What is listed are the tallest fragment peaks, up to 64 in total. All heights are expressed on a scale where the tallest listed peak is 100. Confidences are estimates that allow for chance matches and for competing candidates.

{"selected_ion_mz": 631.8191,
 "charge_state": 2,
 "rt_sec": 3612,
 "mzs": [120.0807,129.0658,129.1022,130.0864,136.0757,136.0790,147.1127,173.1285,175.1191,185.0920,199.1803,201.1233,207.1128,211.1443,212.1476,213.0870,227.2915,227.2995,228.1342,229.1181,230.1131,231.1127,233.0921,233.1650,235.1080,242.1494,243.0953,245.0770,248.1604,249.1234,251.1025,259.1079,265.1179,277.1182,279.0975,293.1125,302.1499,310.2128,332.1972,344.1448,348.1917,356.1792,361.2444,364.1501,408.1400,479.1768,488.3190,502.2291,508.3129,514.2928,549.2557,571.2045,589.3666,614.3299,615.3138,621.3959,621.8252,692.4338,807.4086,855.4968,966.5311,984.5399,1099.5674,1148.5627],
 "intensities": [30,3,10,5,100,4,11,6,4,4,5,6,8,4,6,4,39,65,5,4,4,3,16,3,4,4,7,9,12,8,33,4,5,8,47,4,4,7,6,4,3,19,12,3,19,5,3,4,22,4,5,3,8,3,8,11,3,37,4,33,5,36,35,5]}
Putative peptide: YDEYAIFLTK, confident, 99%
PTMs: none; Elemental formula: C61H87N11O18; Theoretical neutral mass: 1261.6231 Da; Precursor error: +0.5 ppm; Intensity explained: 63%; Stretches of unproven order: none
Peak labels: Y immonium = 136.0757, b2 = 279.0975, y6 = 692.4338, y8 = 984.5399, y9 = 1099.5674, a2 = 251.1025, y7 = 855.4968, F immonium = 120.0807, y4 = 508.3129, b3 = 408.1400, y3 = 361.2444, y2 = 248.1604, y1 = 147.1127, y5 = 621.3959, y1-H2O = 129.1022, internal DE = 245.0770, internal YA-CO = 207.1128, internal AIF = 332.1972, y1-NH3 = 130.0864, internal DEYA = 479.1768, y8-H2O = 966.5311, internal EY-CO = 265.1179, internal EY = 293.1125, internal YA = 235.1080, internal EYA = 364.1501, b4 = 571.2045, internal YAI = 348.1917

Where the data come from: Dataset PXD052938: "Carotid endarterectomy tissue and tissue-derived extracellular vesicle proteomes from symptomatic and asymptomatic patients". This sample is of Homo sapiens origin. Protein digestion was performed with trypsin. The instrument was Orbitrap Exploris 480, and the fragmentation method was HCD.